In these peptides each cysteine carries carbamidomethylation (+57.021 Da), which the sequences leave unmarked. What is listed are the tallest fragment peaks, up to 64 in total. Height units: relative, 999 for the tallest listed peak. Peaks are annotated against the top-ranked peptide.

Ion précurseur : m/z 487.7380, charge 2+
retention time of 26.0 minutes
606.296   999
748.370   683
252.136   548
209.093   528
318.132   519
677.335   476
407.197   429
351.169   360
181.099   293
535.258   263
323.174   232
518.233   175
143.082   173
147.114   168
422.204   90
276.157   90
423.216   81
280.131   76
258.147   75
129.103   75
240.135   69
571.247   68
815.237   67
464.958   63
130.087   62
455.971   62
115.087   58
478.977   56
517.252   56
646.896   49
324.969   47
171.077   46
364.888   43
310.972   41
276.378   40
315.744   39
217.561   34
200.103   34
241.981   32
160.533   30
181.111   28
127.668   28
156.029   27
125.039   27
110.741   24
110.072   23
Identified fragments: 115.087 = internal AA-CO, 129.103 = y1-H2O, 130.087 = y1-NH3, 143.082 = internal AA, 147.114 = y1, 200.103 = internal AQ, 209.093 = b2-H2O, 240.135 = internal PAA, 258.147 = y2-H2O, 276.157 = y2, 280.131 = b3-H2O, 351.169 = b4-H2O, 407.197 = y3, 422.204 = b5-H2O, 423.216 = y8++, 517.252 = y4-H2O, 518.233 = y4-NH3, 535.258 = y4, 606.296 = y5, 677.335 = y6, 748.370 = y7
Best hit: EPAAAQMEK
Estimated confidence: confident
Modifications: none | Formula: C40H67N11O15S | Mass error: +7.8 ppm | Matched intensity: 67% | Taxon: Homo sapiens | Observed mass: 973.461 Da

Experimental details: Sampled organism(s): Homo sapiens. Peptide fragmentation: HCD.